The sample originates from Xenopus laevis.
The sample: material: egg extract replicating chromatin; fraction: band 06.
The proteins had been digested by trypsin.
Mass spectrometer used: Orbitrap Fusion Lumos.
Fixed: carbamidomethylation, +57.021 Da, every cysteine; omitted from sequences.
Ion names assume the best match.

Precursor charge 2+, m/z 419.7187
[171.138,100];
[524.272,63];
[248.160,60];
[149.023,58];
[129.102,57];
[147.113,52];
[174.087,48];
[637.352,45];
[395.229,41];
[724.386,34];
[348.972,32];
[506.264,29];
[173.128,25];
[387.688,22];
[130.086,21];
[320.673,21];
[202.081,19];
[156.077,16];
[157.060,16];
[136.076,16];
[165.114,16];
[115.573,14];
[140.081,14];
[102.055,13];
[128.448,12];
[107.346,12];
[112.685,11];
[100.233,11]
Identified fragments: 147.113 y1+ | 248.160 y2+ | 395.229 y3+ | 524.272 y4+ | 637.352 y5+ | 724.386 y6+ | 202.081 b2+ | 129.102 y1-H2O+ | 130.086 y1-NH3+ | 506.264 y4-H2O+ | 174.087 a2+ | 102.055 imm. E
Leading candidate: NSLEFTK - 99%
Formula: C37H59N9O13; Calculated monoisotopic mass: 837.4232 Da; Mass error: -0.5 ppm; Bonds covered: 6 of 6; Cleavage: one end was not made by the enzyme